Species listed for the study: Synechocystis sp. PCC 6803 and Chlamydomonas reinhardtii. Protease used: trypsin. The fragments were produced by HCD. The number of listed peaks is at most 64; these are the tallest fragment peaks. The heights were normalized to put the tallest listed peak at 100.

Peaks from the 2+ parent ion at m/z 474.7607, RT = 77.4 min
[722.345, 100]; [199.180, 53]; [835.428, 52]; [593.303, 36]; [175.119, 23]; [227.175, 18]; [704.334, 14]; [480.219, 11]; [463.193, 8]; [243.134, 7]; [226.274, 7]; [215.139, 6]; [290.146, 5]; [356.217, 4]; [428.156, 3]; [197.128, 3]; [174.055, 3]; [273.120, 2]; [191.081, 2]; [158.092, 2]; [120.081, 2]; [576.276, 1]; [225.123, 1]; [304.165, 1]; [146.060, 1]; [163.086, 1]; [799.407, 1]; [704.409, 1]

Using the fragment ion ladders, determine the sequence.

Precursor record: m/z 474.7607 | charge 2+ | neutral mass 947.507 Da.

We read the y series from the C-terminus, starting from water plus a proton (19.018):
y1 175.119: +156.101 = R
y2 290.146: +115.027 = D
y3 480.219: +190.073 = W(+3.99)
y4 593.303: +113.084 = L/I
y5 722.345: +129.042 = E
y6 835.428: +113.083 = L/I
The last y ion falls 113.09 short of MH+, which corresponds to L/I

b series from the N-terminal end, starting value H+ (1.007):
b2 227.175: +226.168 = maybe L/I + L/I
b3 356.217: +129.042 = E

This spectrum was matched to ILELW(+3.99)DR, which has a computed mass of 947.508 Da. The masses do not tell L from I, so that choice is not read from the ladders.

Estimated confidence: 90%
Identified fragments:
- 722.35: y5+
- 199.18: a2+
- 835.43: y6+
- 593.30: y4+
- 175.12: y1+
- 227.18: b2+
- 704.33: y5-H2O+
- 480.22: y3+
- 463.19: y3-NH3+
- 243.13: LE internal
- 215.14: LE-CO internal
- 290.15: y2+
- 356.22: b3+
- 273.12: y2-NH3+
- 158.09: y1-NH3+
- 576.28: y4-NH3+
- 225.12: LE-H2O internal
- 304.17: LW(+3.99) internal